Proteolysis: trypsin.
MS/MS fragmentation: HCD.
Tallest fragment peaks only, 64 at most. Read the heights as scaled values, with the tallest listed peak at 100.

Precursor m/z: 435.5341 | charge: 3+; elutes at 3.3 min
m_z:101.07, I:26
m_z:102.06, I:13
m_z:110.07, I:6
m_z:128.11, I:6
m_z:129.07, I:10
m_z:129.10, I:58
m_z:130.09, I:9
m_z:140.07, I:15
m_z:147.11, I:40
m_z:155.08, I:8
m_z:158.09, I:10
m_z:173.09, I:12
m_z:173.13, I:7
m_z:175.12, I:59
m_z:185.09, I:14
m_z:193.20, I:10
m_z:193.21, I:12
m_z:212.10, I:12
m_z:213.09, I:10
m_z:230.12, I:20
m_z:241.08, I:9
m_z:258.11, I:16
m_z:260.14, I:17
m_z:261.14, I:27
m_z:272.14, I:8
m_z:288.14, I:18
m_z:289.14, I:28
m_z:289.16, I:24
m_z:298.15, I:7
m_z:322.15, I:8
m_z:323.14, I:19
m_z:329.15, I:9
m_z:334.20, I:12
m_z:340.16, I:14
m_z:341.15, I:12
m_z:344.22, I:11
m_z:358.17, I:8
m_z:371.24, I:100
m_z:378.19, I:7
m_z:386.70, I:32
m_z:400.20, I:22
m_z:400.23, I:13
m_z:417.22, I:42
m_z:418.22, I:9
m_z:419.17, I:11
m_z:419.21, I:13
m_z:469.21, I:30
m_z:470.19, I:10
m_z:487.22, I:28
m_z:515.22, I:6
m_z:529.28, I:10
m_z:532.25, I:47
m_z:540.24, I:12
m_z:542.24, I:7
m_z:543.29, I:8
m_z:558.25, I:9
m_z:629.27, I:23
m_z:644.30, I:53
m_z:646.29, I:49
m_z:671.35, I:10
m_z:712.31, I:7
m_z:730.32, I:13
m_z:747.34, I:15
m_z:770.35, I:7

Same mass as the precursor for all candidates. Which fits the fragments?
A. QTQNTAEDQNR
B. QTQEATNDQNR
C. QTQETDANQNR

B = QTQEATNDQNR. Matched b and y ions by option: 7 for A, 10 for B and 6 for C.

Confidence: near certain
Peak annotations: y_1 at 175.12, y_5 at 646.29, y_4 at 532.25, y_3 at 417.22, b_4-H2O at 469.21, b_4 at 487.22, a_1 at 101.07, y_2 at 289.16, y_5-NH3 at 629.27, y_3-NH3 at 400.20, b_2 at 230.12, internal QE at 258.11, y_6 at 747.34, b_3-H2O at 340.16, y_6-NH3 at 730.32, immonium E at 102.06, b_3-NH3 at 341.15, internal AT at 173.09, b_5-H2O at 540.24, b_2-H2O at 212.10, b_4-NH3 at 470.19, y_1-NH3 at 158.09, b_2-NH3 at 213.09, b_5 at 558.25, internal QEA at 329.15, internal AT-H2O at 155.08, b_3 at 358.17, y_2-NH3 at 272.14, y_4-NH3 at 515.22